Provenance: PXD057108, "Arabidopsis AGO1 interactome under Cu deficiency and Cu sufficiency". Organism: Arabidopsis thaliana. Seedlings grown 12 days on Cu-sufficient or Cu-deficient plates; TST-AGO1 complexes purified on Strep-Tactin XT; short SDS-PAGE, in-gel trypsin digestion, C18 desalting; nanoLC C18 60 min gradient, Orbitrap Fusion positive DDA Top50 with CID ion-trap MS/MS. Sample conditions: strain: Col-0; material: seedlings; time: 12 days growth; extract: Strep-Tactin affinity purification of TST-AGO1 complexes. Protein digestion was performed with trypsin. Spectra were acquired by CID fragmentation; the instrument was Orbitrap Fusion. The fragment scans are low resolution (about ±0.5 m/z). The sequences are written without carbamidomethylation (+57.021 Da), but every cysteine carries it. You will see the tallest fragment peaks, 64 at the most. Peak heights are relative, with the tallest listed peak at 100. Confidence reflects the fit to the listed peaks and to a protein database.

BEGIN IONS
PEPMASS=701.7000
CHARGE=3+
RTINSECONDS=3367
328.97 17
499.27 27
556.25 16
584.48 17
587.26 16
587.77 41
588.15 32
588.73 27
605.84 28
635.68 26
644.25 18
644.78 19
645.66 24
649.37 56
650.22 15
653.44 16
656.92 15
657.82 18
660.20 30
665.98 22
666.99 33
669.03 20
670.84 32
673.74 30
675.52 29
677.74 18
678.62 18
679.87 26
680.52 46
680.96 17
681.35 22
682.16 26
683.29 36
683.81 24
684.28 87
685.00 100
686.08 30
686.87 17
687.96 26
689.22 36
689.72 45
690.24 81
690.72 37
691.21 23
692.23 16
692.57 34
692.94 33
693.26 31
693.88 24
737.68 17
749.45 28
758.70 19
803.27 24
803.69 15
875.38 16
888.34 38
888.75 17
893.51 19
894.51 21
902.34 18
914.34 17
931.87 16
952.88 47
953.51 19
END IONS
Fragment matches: 499.27 -> y5; 605.84 -> b11 2+; 645.66 -> y13 2+; 649.37 -> b12 2+; 749.45 -> y7; 888.34 -> b17 2+; 893.51 -> y9
Rank 1: LDQGREDLIGLSGYSGLGPR (85%)
Error: +1.2 ppm
Cleavages seen: 6 of 19
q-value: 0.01
Residues the ladder does not order: L1-D7, L8-L11, Y14-S15, G16-L17, G18-R20